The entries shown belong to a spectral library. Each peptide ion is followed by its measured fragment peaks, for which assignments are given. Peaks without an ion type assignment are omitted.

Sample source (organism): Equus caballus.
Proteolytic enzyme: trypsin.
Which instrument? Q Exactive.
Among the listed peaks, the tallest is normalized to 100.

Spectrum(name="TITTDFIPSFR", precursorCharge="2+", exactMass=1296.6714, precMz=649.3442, msms=[(158.093, 5, "y(1)-NH3"), (175.119, 21, "y(1)"), (187.144, 100, "a(2)"), (215.139, 18, "b(2)"), (300.120, 4, "internal-TTD-H2O"), (318.130, 6, "internal-TTD"), (489.246, 13, "y(4)-NH3"), (506.272, 36, "y(4)"), (619.357, 8, "y(5)"), (766.426, 24, "y(6)"), (881.451, 14, "y(7)"), (982.500, 10, "y(8)"), (1083.548, 26, "y(9)")])
Probability correct: 99%

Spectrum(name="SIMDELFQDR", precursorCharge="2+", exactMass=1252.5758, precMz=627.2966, msms=[(158.092, 4, "y(1)-NH3"), (173.129, 100, "a(2)"), (201.123, 24, "b(2)"), (247.075, 6, "internal-MD"), (418.204, 6, "y(3)"), (565.274, 11, "y(4)"), (678.356, 9, "y(5)"), (807.399, 9, "y(6)"), (922.422, 10, "y(7)"), (1053.466, 16, "y(8)")])
Probability correct: 99%

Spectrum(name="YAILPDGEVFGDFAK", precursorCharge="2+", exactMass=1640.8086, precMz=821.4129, msms=[(136.076, 49, "immonium Y"), (147.113, 10, "y(1)"), (207.113, 38, "a(2)"), (213.087, 11, "internal-PD"), (235.108, 100, "b(2)"), (348.192, 26, "b(3)"), (399.151, 17, "internal-PDGE"), (537.269, 10, "y(5)"), (684.334, 12, "y(6)"), (783.401, 10, "y(7)"), (969.466, 11, "y(9)"), (1181.551, 23, "y(11)")])
Probability correct: 99%